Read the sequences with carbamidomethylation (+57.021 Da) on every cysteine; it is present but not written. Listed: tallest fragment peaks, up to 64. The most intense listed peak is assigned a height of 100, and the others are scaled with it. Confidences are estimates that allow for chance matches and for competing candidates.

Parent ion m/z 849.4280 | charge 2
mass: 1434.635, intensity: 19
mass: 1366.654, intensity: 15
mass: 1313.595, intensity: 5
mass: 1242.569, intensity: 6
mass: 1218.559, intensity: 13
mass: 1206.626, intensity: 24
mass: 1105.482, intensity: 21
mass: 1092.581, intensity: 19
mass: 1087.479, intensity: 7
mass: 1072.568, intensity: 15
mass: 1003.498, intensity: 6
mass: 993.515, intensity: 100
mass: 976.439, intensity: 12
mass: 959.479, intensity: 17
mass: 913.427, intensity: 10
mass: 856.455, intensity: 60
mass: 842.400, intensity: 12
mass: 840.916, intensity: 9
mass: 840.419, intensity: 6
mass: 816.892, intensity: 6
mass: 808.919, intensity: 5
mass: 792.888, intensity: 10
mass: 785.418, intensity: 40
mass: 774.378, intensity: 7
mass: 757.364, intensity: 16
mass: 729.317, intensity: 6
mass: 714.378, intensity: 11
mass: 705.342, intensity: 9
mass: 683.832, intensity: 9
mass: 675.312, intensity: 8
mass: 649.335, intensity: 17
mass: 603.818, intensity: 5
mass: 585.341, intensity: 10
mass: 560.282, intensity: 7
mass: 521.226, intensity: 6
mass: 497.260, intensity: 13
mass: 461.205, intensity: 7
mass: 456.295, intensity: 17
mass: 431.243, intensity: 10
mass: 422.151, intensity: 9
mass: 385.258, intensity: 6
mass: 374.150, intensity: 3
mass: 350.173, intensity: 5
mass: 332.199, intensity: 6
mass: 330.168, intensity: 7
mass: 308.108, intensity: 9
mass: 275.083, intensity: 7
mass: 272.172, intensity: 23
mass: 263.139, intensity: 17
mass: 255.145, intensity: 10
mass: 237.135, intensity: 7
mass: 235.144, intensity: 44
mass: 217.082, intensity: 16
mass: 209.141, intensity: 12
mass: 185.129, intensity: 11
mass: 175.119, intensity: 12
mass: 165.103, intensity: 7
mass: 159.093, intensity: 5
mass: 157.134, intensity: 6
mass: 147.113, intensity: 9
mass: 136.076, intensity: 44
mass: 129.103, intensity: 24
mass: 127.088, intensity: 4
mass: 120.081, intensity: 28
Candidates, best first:
1) LAFCNVHAAEEALPR [99%]
Precursor mass error: +3.5 ppm
Intensity explained: 61%
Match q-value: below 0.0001
Protein match: Glycerol-3-phosphate dehydrogenase (DPMN_189351, A0A9D4DUQ8)
Protein positions: 559-573
Residues whose order the peaks leave open: none
Annotated peaks:
mz,ion
175.119,y1
272.172,y2
385.258,y3
456.295,y4
585.341,y5
714.378,y6
785.418,y7
856.455,y8
993.515,y9
497.260,y9²⁺
1092.581,y10
1206.626,y11
603.818,y11²⁺
1366.654,y12
683.832,y12²⁺
757.364,y13²⁺
792.888,y14²⁺
185.129,b2
332.199,b3
705.342,b6
842.400,b7
913.427,b8
1242.569,b11
1313.595,b12
255.145,y2-NH3
675.312,y12-NH3²⁺
157.134,a2
840.419,prec-H2O²⁺
840.916,prec-NH3²⁺
209.141,internal-VH-CO
237.135,internal-VH
275.083,internal-CN
308.108,internal-FC
374.150,internal-CNV
422.151,internal-FCN
120.081,imm(F)

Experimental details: The sample material stems from Dreissena polymorpha. Proteins were subjected to digestion with trypsin. The peptides were measured on Q Exactive.